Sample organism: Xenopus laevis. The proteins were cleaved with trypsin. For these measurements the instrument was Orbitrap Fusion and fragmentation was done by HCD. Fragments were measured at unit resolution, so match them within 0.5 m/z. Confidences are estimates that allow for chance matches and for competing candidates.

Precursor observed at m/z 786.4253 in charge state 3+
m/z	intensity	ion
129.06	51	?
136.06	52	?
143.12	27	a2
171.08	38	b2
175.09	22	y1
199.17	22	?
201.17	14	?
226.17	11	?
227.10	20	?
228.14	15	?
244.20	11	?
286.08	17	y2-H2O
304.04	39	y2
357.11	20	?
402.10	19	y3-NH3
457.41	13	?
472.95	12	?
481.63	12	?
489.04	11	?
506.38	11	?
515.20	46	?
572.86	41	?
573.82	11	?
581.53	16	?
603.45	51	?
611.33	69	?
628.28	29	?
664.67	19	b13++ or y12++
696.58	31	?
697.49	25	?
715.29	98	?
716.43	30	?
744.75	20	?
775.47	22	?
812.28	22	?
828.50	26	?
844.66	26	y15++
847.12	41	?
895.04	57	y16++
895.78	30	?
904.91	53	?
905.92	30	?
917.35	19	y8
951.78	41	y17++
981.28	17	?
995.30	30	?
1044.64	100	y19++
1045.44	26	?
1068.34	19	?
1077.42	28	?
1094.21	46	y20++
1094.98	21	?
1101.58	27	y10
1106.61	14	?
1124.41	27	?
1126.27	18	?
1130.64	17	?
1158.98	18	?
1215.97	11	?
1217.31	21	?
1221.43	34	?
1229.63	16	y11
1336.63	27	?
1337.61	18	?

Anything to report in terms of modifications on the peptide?
Negative.

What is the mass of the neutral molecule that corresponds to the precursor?
Applying (m/z − 1.00728) × 3 yields 2356.254 Da.

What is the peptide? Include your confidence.
VAVGELTDEDVKAIVALSKDER
P(correct): 0.99

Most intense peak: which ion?
The annotation at m/z 1044.64 is y19++, which stands for the last 19 residues (GELTDEDVKAIVALSKDER), charge 2+.

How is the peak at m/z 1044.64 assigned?
The peak at m/z 1044.64 is assigned to y19++, which represents the last 19 residues (GELTDEDVKAIVALSKDER), charge 2+.

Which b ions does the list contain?
b2.